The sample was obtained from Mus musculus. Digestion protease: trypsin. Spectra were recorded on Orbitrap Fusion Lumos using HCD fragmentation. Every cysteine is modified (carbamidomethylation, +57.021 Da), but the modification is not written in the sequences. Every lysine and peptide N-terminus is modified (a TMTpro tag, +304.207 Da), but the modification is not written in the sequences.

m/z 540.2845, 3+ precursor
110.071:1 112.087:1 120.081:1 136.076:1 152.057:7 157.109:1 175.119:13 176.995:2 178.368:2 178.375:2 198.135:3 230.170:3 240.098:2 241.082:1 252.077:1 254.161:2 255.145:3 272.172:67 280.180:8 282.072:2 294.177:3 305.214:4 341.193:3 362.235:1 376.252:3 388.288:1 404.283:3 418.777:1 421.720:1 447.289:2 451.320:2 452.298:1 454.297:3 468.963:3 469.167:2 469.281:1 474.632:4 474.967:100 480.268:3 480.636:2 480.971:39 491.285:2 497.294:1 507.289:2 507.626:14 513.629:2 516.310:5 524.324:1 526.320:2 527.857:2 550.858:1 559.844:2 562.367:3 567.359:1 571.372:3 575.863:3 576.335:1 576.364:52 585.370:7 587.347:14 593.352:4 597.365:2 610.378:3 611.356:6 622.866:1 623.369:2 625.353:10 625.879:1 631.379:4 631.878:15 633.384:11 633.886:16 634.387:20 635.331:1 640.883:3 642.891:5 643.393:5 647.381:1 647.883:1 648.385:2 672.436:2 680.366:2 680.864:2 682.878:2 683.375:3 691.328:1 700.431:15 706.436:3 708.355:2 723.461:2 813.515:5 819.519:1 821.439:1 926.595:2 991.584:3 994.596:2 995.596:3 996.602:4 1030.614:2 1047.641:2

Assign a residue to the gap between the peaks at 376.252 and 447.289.
Subtraction gives 71.037, which matches the residue mass of alanine (A) (71.037).

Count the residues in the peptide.
11 residues.

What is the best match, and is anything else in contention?
AAS(+79.97)ALLLRS(+79.97)PR
P(correct): 0.99

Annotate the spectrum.
y1+ at 175.119, y2+ at 272.172, y5+ at 708.355, y6+ at 821.439, b1+ at 376.252, b2+ at 447.289, y1-H2O+ at 157.109, y2-H2O+ at 254.161, y2-NH3+ at 255.145, y3-H3PO4+ at 341.193, y4-H3PO4+ at 497.294, y5-H3PO4+ at 610.378, y5-NH3+ at 691.328, y6-H3PO4+ at 723.461, y6-H3PO4++ at 362.235, y7-H3PO4++ at 418.777, y8-H3PO4++ at 454.297, b3-H3PO4+ at 516.310, b4-H3PO4+ at 587.347, b5-H3PO4+ at 700.431, b6-H3PO4+ at 813.515, b7-H3PO4+ at 926.595, b9-H3PO4++ at 625.353, precursor-H3PO4+++ at 507.626, imm. R-NH3 at 112.087, tag ion at 305.214